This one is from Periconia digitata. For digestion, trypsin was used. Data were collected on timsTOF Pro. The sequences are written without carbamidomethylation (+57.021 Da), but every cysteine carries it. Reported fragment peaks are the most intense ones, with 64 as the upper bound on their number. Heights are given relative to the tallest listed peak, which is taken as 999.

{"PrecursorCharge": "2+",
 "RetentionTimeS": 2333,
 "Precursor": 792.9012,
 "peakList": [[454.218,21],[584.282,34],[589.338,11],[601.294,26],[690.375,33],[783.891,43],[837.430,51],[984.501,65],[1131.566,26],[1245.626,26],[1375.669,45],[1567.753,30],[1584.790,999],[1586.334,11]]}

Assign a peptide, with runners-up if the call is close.
1) PIENFFFTDVISR (confidence 0.99)

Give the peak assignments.
b4 (454.218); b5-NH3 (584.282); y5 (589.338); b5 (601.294); y6 (690.375); parent-H2O^2 (783.891); y7 (837.430); y8 (984.501); y9 (1131.566); y10 (1245.626); parent (1584.790)

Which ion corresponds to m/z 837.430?
m/z 837.430: y7, the last 7 residues (FTDVISR), charge 1+.

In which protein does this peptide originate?
NADH-ubiquinone oxidoreductase 78 kDa subunit, mitochondrial (PDIGIT_LOCUS3980, A0A9W4XGM6), residues 692 to 704.

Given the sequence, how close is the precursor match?
Theory gives m/z 792.9065; the error is then -6.7 ppm.

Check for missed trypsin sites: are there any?
No.